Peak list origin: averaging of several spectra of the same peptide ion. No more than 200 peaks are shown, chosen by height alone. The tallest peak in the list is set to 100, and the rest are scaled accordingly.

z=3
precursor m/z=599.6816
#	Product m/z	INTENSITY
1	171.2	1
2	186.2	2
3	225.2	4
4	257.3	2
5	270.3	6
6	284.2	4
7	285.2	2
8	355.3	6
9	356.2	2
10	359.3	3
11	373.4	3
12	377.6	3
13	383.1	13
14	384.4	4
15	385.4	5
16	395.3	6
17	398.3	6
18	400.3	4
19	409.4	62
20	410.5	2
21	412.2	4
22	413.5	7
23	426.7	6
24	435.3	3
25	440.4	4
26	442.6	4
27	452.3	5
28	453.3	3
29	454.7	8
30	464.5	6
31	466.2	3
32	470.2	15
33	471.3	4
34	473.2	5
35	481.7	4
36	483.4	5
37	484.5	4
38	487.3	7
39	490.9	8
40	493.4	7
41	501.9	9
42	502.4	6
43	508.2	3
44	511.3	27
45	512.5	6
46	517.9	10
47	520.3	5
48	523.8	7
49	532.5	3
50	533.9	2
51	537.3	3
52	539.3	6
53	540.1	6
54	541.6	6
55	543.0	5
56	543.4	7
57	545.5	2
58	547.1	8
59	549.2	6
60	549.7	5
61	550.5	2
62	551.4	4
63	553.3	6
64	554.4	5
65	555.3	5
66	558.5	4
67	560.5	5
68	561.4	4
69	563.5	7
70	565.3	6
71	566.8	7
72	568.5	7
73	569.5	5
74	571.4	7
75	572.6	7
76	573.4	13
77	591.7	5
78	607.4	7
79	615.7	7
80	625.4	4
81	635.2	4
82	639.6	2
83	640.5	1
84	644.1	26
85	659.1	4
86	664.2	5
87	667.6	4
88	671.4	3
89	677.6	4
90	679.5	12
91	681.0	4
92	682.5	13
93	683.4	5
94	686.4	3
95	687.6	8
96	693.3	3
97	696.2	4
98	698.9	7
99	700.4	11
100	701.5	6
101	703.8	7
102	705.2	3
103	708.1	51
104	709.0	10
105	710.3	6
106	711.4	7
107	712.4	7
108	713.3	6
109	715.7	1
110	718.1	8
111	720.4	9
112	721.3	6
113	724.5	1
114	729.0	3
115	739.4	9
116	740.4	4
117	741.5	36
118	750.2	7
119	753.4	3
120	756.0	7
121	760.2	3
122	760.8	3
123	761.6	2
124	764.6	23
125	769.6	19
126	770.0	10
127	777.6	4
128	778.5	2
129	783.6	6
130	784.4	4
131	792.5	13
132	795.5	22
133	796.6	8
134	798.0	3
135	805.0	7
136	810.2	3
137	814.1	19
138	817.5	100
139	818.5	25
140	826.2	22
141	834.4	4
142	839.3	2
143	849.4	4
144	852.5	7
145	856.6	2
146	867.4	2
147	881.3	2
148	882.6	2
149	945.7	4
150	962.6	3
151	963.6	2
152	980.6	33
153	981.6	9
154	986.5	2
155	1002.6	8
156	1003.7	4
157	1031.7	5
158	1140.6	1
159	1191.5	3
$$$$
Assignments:
y7: 817.5
y7^2: 409.4
y15^2: 708.1
b12: 980.6
b6: 511.3
y13^2: 644.1
y7 13C: 818.5
y16^2: 764.6
b18^2: 826.2
b10: 795.5
b17^2: 769.6
y17^2: 814.1
b9: 682.5
y14^2: 679.5
b12 13C: 981.6
y6: 720.4
y9^2: 501.9
b10 13C: 796.6
y9: 1002.6
b11: 852.5
b9 13C: 683.4
y4: 520.3
b8: 625.4
b5: 440.4
y9 13C: 1003.7
b2: 171.2
Peptide matches:
1. VAVLGAGGGIGQPLSM(ox)LLK: 99%
Mods: oxidation on M16 | Matched intensity: 43% | Bond coverage: 14 of 18 | From protein: Malate dehydrogenase, mitochondrial (MDH1, Q9Y7R8) | Residues: 31-49 | Order taken from the database: V1-A2, L14-S15, M16-L17

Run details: The sample analysed here came from Schizosaccharomyces pombe. Peptides were fragmented with CID. Fragment tolerance: 0.5 m/z.